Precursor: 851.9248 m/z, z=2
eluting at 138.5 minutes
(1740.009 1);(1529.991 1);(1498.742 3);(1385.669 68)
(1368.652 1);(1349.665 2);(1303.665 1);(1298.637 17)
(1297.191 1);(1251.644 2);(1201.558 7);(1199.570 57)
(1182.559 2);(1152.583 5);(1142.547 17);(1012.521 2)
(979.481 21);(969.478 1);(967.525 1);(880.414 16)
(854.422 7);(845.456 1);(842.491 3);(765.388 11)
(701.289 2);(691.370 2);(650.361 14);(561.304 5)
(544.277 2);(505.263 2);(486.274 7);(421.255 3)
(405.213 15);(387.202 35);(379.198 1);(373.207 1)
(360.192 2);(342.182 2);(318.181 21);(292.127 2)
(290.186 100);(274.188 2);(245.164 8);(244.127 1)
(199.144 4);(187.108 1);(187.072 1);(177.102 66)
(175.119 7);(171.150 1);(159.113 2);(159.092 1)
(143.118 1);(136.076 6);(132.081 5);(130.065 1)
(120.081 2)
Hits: {"[+43.0058]-FITVGYVDDTQFVR": "99%"}
Modified residues: carbamylation on the N-terminus
Monoisotopic mass: 1701.8362 Da
Explained intensity: 41%
Backbone bonds with an ion: 10 of 13
Stretches of unproven order: F1-T3, T10-Q11
Peak assignments:
  120.08 immonium F
  136.08 immonium Y
  175.12 y1
  274.19 y2
  387.20 b3-H2O
  405.21 b3
  421.26 y3
  486.27 b4-H2O
  561.30 b5
  650.36 y5
  765.39 y6
  880.41 y7
  979.48 y8
  1142.55 y9
  1199.57 y10
  1298.64 y11

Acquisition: Taxon: Homo sapiens. The sample: strain: OVCAR433; material: exosomes from cell culture; health: epithelial ovarian cancer; method: Q Exactive LC-MS/MS. Dissociation method: HCD.